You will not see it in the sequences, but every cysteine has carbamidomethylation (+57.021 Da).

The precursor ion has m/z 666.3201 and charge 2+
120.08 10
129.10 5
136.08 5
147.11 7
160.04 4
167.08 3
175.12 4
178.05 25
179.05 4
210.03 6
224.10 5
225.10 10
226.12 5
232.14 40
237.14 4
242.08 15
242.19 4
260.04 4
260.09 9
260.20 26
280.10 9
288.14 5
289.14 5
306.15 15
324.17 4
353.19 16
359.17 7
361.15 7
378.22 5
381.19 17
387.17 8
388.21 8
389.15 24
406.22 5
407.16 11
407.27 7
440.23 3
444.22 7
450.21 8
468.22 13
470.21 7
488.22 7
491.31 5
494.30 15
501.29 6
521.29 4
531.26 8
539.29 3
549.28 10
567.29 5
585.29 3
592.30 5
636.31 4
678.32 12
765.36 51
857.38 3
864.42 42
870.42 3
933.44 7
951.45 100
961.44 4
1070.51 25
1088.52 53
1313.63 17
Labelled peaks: imm(F) at 120.08, y1 at 175.12, HS internal at 225.10, b3-H2O at 226.12, y2 at 232.14, VH internal at 237.14, SVH internal at 324.17, a4 at 353.19, b4 at 381.19, a5 at 440.23, y4 at 444.22, b5-H2O at 450.21, b5 at 468.22, y5 at 531.26, a6 at 539.29, b6-H2O at 549.28, b6 at 567.29, y11-H2O^2+ at 585.29, b7-H2O at 636.31, y6 at 678.32, y7 at 765.36, y8 at 864.42, b9-H2O at 870.42, y9-H2O at 933.44, y9 at 951.45, y10-H2O at 1070.51, y10 at 1088.52
Sequence: GSVHSVSFSPDGR
Reliability: 99%
Lower-ranked matches: none
Intensity explained: 60%
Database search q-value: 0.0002
Organism: Mus musculus
Precursor neutral mass: 1330.626 Da

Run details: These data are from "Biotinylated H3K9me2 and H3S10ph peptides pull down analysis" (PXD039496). Sample source (organism): Mus musculus. Sample conditions: strain: EGFP-SSC cell line; material: spermatogonial stem cell lysate; treatment: H3K9me2 peptide bait; time: 48 h differentiation co-culture; extract: biotin-streptavidin peptide pull-down, on-bead digest. The protease here was trypsin. Note that the instrument was Orbitrap Fusion Lumos. Processing: isotope clusters collapsed and converted to charge 1; other peaks left as measured.